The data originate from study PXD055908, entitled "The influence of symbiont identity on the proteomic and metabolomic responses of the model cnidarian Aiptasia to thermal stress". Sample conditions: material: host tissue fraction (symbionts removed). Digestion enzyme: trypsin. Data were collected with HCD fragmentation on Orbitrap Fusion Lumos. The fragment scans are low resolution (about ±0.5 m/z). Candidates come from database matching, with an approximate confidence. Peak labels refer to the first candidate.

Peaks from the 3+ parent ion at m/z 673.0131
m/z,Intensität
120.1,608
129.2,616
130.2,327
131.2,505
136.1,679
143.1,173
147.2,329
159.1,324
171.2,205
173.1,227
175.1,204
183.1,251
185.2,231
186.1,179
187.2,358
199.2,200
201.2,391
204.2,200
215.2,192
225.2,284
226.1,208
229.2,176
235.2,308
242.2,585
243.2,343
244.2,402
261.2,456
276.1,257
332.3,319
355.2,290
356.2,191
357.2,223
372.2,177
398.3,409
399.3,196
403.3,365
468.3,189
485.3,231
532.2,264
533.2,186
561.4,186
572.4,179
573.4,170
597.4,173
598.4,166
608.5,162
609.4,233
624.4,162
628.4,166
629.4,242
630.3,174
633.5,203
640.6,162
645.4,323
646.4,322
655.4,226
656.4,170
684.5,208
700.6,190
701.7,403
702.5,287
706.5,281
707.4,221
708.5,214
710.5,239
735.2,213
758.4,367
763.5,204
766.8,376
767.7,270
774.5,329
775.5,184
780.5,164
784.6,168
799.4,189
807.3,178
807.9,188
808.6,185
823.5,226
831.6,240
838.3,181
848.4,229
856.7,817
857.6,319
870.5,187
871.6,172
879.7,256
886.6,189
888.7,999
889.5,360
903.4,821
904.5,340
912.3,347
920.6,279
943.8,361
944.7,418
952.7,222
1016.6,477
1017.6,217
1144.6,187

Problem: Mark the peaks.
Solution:
mz,ion
888.7,y16++
903.4,y9
129.2,y1-H2O
242.2,b2
131.2,y3++
1016.6,y10
261.2,y3
766.8,y14++
403.3,y5
904.5,y9 iso1
774.5,y8
147.2,y1
645.4,y7
332.3,y4
225.2,b2-NH3
532.2,y6
831.6,y15++
710.5,y13++
485.3,b4
952.7,y17++
1017.6,y10 iso1
204.2,y2
807.9,b13++
1144.6,y11
775.5,y8 iso1
628.4,y7-NH3

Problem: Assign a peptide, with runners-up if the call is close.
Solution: IQNELQM(ox)KIEELEAAGGK [0.99]

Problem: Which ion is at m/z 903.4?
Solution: The annotation at m/z 903.4 is y9, which stands for the last 9 residues (EELEAAGGK), charge 1+.